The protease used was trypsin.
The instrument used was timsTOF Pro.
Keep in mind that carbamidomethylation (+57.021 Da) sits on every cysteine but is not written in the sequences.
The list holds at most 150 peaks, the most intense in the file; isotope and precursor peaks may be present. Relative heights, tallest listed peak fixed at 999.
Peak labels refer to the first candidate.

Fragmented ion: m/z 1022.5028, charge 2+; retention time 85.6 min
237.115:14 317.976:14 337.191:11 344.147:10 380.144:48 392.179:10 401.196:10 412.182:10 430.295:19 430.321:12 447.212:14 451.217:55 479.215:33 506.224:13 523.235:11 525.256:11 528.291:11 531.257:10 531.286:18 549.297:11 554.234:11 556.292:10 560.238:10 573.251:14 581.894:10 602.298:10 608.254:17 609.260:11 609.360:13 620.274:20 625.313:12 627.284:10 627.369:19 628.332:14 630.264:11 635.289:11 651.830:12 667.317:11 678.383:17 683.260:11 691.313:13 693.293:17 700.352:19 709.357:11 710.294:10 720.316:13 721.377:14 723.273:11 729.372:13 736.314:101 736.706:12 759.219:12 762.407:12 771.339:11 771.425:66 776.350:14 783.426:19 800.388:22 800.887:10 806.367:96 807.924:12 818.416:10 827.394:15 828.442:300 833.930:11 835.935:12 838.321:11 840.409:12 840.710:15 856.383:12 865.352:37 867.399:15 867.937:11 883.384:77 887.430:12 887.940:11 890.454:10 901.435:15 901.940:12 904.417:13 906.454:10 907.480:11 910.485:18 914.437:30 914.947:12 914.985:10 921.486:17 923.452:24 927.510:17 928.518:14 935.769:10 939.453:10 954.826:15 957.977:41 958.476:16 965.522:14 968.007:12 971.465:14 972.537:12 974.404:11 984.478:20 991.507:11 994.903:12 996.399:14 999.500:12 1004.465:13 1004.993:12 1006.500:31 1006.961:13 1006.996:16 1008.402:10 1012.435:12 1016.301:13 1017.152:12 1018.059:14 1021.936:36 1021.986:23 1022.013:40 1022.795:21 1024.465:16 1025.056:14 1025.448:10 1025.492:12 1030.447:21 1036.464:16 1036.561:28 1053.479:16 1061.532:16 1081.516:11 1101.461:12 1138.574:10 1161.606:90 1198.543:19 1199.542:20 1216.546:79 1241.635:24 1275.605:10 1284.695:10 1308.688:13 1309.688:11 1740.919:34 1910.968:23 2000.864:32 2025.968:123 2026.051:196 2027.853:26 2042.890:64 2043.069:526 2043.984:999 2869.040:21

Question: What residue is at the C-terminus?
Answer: It is lysine (K).

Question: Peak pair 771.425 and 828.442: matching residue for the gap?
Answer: The separation is 57.017, consistent with glycine (G) at residue mass 57.021.

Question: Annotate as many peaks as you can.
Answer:
y(4) 430.295
y(7) 771.425
y(8) 828.442
y(9) 927.510
y(11) 1161.606
y(12) 1308.688
b(3) 380.144
b(4) 479.215
b(5) 608.254
b(6) 736.314
b(7) 883.384
b(8) 1030.447
b(10) 1216.546
y(9)-NH3 910.485
b(8)-H2O 1012.435
b(10)-H2O 1198.543
a(4) 451.217
prec 2043.984
int. PEDGII 625.313
b(5) isotope 609.260
y(9) isotope 928.518
b(10)-H2O isotope 1199.542
y(12) isotope 1309.688

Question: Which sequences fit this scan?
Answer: YTDVEQFFSVGPEDGIIK (0.99)